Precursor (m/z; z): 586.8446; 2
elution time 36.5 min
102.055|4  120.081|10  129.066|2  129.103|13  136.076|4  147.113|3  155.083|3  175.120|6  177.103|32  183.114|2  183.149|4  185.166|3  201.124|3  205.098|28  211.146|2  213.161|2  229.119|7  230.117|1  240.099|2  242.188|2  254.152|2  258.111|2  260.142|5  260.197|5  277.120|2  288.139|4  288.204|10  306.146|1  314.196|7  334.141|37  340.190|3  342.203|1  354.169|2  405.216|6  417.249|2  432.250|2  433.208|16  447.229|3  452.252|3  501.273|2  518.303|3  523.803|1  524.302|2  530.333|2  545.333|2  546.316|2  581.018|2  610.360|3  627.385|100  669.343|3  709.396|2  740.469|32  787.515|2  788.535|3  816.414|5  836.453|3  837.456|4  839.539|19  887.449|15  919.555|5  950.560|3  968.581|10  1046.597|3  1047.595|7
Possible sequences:
  GFEVIPIEIR [99%]
PTMs: none
Mass error: +12.4 ppm
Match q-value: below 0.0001
Protein match: Aspartate--tRNA(Asp/Asn) ligase (aspS, Q6LWU0)
Protein's organism: Methanococcus maripaludis
Order taken from the database: G1-F2
Peak assignments:
- 175.120: y1
- 288.204: y2
- 417.249: y3
- 530.333: y4
- 627.385: y5
- 314.196: y5²⁺
- 740.469: y6
- 839.539: y7
- 968.581: y8
- 205.098: b2
- 334.141: b3
- 433.208: b4
- 610.360: y5-NH3
- 177.103: a2
- 306.146: a3
- 405.216: a4
- 183.149: IP-CO internal
- 185.166: VI-CO internal
- 201.124: EV-CO internal
- 211.146: IP internal
- 213.161: VI internal
- 229.119: EV internal
- 277.120: FE internal
- 340.190: PIE internal
- 342.203: EVI internal
- 102.055: Imm-E
- 120.081: Imm-F
Looks chimeric with: QEIVIKPLGAYLGDLK (3+), giving y1 147.113, b2 258.111, y2 260.197, y4 432.250, y5 545.333, y8 836.453, y10 1046.597

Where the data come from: The study covers Nitratidesulfovibrio vulgaris str. Hildenborough and Methanococcus maripaludis S2. Sample details: material: whole cells; medium: CCMA medium, anaerobic, 37 °C; time: stationary phase. The digestion used trypsin. Data were collected with HCD fragmentation on Orbitrap Exploris 480.